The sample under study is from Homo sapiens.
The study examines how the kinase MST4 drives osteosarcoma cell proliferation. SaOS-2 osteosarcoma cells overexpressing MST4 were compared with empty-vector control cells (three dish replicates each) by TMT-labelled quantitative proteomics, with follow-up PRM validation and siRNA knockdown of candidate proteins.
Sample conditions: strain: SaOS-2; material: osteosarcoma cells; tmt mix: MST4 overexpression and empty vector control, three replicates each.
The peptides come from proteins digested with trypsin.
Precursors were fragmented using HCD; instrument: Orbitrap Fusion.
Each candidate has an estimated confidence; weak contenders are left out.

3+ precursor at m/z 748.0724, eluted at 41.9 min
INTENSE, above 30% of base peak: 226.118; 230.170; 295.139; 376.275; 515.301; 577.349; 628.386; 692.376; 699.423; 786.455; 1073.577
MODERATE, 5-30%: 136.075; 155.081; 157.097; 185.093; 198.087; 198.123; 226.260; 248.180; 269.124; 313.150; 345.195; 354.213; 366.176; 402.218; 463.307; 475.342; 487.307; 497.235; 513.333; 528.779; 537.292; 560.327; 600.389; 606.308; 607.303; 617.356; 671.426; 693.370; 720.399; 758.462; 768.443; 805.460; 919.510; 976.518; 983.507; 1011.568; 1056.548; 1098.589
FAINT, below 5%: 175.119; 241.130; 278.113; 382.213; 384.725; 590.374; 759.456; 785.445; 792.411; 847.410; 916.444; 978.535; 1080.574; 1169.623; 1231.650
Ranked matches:
#1 [+229.1629]-N[+0.9840]GILASPQSAPGNLDNSK[+229.1629] [secure]
PTMs: a TMT 6/10/11-plex tag on the N-terminus, deamidation on N1 and a TMT 6/10/11-plex tag on K18
Elemental formula: C90[13C]8H162N24[15N]2O33
Intensity explained: 80%
Precursor neutral mass: 2241.195 Da
Stretches of unproven order: P7-Q8
Peak assignments:
155.08	int PG
157.10	int SP-CO
185.09	int SP
198.12	int PQ-CO
226.12	int PQ
230.17	whole tag
269.12	int PGN
295.14	int SPQ-H2O
313.15	int SPQ
345.20	b1+
376.28	y1+
402.22	b2+
463.31	y2+
487.31	a3+
497.24	int PGNLD
515.30	b3+
528.78	y8-NH3++
537.29	y8++
560.33	y3-NH3+
577.35	y3+
600.39	a4+
628.39	b4+
671.43	a5+
692.38	y4+
699.42	b5+
758.46	a6+
768.44	b6-H2O+
786.46	b6+
805.46	y5+
919.51	y6+
976.52	y7+
1011.57	b8+
1056.55	y8-NH3+
1073.58	y8+
1098.59	b9+
1231.65	y10+